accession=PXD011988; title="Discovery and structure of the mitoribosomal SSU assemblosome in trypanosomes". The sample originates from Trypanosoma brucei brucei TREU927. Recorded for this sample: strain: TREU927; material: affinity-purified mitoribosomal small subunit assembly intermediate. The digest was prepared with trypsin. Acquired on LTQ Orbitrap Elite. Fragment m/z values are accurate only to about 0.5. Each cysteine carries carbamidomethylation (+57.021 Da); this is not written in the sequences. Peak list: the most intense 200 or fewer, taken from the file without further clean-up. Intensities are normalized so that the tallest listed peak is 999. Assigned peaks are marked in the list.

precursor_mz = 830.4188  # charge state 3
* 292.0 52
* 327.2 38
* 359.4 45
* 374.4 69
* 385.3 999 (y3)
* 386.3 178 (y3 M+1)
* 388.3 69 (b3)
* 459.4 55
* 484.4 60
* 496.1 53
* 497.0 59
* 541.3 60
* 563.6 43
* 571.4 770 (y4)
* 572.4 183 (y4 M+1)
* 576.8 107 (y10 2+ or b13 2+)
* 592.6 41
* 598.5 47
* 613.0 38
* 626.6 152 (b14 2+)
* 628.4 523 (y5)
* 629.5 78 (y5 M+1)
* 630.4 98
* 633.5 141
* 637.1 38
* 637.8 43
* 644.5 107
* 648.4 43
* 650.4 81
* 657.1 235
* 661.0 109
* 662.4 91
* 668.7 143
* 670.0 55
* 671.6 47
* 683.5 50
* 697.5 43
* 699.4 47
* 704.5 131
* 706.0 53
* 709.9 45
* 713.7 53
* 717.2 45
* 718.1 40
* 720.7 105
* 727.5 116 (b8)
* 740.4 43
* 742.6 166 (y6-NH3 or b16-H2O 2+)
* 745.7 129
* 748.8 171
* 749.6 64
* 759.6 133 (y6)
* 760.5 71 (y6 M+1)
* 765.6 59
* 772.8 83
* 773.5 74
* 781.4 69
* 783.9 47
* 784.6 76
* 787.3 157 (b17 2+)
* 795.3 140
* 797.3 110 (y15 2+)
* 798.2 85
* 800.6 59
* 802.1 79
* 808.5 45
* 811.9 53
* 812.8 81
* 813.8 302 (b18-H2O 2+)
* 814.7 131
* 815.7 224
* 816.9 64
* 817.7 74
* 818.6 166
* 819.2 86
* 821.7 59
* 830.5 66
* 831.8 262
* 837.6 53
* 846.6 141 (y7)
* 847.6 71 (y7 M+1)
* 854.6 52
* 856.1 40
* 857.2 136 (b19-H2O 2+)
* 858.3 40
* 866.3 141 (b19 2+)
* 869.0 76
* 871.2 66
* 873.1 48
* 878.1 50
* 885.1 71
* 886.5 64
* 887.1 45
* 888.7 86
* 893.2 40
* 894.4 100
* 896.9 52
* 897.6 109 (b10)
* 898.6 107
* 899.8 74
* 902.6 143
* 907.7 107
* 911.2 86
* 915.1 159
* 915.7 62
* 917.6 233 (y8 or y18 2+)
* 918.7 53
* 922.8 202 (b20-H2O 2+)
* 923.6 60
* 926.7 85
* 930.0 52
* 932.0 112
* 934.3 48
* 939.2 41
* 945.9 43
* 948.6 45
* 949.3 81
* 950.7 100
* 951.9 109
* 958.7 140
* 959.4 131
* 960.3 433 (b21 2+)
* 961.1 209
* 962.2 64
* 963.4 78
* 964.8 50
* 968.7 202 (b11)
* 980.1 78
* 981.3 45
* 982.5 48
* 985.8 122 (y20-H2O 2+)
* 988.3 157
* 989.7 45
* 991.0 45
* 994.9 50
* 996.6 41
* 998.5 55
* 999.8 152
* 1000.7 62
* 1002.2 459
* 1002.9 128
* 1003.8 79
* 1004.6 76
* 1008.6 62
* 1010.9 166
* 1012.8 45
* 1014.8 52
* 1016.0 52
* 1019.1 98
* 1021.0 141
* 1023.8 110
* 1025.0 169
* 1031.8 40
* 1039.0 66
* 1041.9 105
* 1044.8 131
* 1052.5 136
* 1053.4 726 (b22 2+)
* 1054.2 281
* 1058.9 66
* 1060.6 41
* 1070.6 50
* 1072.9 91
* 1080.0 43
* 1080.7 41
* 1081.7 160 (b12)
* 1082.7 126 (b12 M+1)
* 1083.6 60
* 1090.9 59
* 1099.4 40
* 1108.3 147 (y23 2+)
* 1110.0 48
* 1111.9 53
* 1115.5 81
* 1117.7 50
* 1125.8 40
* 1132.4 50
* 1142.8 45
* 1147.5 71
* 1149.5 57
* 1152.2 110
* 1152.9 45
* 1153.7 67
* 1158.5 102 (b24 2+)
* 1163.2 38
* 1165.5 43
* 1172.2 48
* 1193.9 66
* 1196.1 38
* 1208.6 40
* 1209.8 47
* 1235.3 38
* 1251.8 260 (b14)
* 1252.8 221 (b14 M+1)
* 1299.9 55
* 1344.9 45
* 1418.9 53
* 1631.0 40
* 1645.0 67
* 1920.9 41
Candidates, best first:
  NCLGGPGAAVALAVSYAASMGWPLR (confidence 0.99)
Modified residues: only the fixed ones | Precursor mass error: -0.4 ppm | Explained intensity: 37% | Bond coverage: 14 of 24 | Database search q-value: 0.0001 | From protein: REH2-associated factor 2 (H2F2, Q584U2) | Residues: 207-231 | Taxon: Trypanosoma brucei | Neutral mass: 2488.235 Da